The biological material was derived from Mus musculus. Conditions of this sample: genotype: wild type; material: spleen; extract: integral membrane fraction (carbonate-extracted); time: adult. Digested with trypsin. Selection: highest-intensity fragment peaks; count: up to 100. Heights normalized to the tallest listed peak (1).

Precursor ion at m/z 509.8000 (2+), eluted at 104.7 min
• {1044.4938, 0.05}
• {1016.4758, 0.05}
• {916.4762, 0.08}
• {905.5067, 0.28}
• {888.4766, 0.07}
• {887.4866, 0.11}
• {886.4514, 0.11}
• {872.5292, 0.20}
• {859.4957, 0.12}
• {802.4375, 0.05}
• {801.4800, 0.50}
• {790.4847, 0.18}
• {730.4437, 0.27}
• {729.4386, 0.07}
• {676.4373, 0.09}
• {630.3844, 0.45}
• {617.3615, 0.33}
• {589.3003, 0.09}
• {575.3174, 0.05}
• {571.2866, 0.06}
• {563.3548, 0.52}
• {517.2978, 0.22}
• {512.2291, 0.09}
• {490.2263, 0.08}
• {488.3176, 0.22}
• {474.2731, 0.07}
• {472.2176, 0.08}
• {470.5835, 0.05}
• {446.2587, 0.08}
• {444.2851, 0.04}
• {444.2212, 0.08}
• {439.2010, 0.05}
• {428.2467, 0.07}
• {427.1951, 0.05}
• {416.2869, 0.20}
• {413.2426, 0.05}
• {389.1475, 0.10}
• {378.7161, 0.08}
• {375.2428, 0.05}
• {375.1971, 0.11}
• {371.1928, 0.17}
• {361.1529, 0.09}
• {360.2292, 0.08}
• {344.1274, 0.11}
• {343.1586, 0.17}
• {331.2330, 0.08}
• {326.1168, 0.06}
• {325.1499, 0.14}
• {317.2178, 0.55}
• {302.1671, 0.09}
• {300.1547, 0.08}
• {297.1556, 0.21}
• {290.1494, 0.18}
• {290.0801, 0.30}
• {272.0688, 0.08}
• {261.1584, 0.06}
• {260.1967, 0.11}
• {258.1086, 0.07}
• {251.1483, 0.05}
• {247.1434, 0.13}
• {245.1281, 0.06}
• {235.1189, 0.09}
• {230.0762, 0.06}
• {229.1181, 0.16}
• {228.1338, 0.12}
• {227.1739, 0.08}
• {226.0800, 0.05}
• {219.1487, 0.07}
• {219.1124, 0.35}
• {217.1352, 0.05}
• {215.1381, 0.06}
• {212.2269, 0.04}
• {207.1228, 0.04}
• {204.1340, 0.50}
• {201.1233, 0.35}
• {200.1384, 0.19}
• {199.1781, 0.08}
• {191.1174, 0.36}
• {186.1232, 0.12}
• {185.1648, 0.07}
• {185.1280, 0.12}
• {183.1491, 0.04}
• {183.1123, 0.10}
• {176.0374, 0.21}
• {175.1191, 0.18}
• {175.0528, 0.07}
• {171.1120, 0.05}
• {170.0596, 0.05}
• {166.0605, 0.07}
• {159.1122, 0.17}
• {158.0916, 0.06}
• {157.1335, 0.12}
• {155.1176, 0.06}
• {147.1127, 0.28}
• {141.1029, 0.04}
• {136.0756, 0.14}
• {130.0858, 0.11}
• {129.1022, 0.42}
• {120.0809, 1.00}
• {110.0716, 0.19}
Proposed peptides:
#1 LS[Formyl]NIFVIGK (85%)
#2 [Formyl]-LSNIFVIGK (5%)
Same sequence; the site is what is uncertain.
Mods: formylation on S2; Molecular formula: C48H79N11O13; Precursor mass error: -0.4 ppm; Share of listed intensity explained: 37%; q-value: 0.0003; Precursor neutral mass: 1017.585 Da
Fragment assignments for the first candidate: {"immonium F": 120.08, "y1-H2O+": 129.10, "y1-NH3+": 130.09, "y1+": 147.11, "y2-H2O+": 186.12, "a2+": 201.12, "y2+": 204.13, "b2+": 229.12, "y3+": 317.22, "b3-H2O+": 325.15, "b3+": 343.16, "int IFV": 360.23, "y4+": 416.29, "int NIFV": 474.27, "int S[Formyl]NIF": 490.23, "y5+": 563.35, "y6+": 676.44, "y7+": 790.48, "y8-NH3+": 888.48, "y8+": 905.51}